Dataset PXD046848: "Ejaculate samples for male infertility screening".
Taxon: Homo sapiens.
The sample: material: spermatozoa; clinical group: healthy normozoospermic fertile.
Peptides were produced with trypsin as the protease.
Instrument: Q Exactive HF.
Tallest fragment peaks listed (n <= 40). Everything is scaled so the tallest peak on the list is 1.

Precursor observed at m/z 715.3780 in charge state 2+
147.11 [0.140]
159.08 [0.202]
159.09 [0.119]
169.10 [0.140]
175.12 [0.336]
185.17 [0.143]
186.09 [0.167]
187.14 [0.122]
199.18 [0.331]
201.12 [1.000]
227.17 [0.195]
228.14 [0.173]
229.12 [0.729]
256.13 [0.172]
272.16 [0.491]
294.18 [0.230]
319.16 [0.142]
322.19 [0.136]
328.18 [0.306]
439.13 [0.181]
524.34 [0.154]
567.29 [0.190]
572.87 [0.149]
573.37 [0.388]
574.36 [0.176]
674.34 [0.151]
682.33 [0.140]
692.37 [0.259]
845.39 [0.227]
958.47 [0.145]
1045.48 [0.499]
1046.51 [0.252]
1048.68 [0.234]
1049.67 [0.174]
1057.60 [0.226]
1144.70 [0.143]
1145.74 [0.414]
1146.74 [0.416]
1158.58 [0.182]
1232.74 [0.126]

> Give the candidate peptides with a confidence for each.
- TGIISLYDC(cam)IFK, probability 0.90

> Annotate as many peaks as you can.
y1 147.11, b2 159.08, b3 272.16, y2 294.18, y4 567.29, y5 682.33, y6 845.39, y7 958.47, y9 1158.58

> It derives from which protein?
Cilia- and flagella-associated protein 90 (CFAP90, A4QMS7), residues 50 to 61.